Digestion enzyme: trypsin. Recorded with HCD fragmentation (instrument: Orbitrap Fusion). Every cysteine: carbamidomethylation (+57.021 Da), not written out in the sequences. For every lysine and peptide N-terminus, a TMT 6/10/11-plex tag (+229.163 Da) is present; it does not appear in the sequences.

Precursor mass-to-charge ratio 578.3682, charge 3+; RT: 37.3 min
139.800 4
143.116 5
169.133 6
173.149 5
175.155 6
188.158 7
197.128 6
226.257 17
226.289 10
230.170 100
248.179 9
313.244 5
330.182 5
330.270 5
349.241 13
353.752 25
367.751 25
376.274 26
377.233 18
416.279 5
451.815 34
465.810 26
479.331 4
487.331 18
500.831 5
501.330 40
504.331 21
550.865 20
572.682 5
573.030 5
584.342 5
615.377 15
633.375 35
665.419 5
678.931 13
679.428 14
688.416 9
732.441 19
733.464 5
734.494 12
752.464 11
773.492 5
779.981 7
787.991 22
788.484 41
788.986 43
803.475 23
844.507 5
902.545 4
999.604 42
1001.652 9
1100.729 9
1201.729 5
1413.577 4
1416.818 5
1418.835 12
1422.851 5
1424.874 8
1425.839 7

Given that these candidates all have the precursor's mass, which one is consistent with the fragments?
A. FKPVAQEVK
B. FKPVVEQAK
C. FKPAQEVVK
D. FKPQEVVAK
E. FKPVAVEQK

E, FKPVAVEQK.

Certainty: very high
Peak identities: 169.133 -> int PV-CO; 197.128 -> int PV; 230.170 -> intact tag; 349.241 -> a1; 367.751 -> b2(2+); 376.274 -> y1; 377.233 -> b1; 416.279 -> b3(2+); 465.810 -> b4(2+); 501.330 -> b5(2+); 504.331 -> y2; 550.865 -> b6(2+); 615.377 -> b7(2+); 633.375 -> y3; 678.931 -> y8(2+); 679.428 -> y8(2+) M+1; 732.441 -> y4; 734.494 -> b2; 803.475 -> y5; 902.545 -> y6; 999.604 -> y7; 1001.652 -> b5; 1100.729 -> b6